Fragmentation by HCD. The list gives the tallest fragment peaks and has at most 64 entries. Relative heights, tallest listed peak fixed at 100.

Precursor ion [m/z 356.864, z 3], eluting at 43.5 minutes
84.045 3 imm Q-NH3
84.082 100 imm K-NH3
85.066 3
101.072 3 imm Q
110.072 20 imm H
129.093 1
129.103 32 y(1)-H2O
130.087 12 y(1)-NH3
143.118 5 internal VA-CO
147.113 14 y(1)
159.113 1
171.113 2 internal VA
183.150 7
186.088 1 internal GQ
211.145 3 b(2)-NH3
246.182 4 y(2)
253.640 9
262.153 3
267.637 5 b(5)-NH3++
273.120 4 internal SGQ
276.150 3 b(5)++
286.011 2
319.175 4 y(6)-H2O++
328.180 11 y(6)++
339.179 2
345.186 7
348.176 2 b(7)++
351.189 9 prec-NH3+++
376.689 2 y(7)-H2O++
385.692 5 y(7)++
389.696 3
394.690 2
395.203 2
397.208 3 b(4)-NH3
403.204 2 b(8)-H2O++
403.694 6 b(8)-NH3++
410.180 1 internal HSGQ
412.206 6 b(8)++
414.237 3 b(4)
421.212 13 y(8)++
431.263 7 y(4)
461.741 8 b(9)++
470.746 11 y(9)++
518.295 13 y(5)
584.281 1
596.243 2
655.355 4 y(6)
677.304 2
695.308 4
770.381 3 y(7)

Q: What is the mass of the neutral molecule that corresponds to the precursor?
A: 1067.570 Da, from (m/z − 1.00728) × 3.

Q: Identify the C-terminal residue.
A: That is lysine (K).

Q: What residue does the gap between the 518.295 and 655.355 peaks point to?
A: A residue mass of 137.059, that of histidine (H), matches the observed gap of 137.060.

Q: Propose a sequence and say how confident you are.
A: KVADHSGQVK
P(correct): 90%

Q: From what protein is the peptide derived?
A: COMM domain-containing protein 6 (COMMD6, Q7Z4G1), residues 48 to 57.

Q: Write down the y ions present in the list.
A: y1, y2, y4, y5, y6, y7, y8 and y9.

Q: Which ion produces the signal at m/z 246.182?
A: You are looking at y(2) at m/z 246.182, which corresponds to the last 2 residues (VK), charge 1+.

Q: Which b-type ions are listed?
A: b4, b5, b7, b8 and b9.